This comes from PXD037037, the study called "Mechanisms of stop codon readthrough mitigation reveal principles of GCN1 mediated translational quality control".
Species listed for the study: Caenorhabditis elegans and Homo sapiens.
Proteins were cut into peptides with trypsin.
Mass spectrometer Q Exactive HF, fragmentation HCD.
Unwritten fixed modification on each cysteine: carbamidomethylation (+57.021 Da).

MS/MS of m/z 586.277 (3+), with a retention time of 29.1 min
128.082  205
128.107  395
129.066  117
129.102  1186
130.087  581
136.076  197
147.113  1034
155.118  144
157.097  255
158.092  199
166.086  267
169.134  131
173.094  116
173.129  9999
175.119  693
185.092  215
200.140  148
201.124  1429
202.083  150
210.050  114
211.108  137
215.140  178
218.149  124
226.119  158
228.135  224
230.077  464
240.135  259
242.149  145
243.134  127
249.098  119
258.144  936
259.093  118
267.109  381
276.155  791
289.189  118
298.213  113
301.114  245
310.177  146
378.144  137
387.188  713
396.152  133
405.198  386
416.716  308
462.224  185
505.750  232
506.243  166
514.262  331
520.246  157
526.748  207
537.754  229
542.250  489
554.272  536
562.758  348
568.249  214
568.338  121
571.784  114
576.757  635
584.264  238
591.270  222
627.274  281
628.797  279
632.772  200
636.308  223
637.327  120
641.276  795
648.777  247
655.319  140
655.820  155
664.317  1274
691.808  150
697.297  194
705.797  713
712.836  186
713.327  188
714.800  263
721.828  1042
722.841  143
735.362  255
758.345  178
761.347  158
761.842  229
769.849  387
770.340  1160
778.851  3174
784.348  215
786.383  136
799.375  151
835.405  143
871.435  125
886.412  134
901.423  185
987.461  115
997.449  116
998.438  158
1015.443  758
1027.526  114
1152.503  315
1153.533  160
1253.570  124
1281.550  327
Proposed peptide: SLNDANDRLSEHEEK, probability 0.99
Chemical formula: C70H113N23O30
Share of listed intensity explained: 62%
Backbone bonds with an ion: 8 of 14
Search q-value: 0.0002
Precursor neutral mass: 1755.809 Da
Residues the ladder does not order: S1-L2, N6-D7, R8-H12
Annotated peaks: 147.113 = y1; 276.155 = y2; 405.198 = y3; 1027.526 = y8; 514.262 = y8^2; 628.797 = y10^2; 664.317 = y11^2; 721.828 = y12^2; 778.851 = y13^2; 201.124 = b2; 129.102 = y1-18; 130.087 = y1-17; 258.144 = y2-18; 387.188 = y3-18; 505.750 = y8-17^2; 769.849 = y13-18^2; 770.340 = y13-17^2; 173.129 = a2; 200.140 = int. LN-28; 202.083 = int. ND-28; 228.135 = int. LN; 230.077 = int. ND; 249.098 = int. EH-18; 259.093 = int. EE; 267.109 = int. EH; 301.114 = int. NDA; 396.152 = int. EHE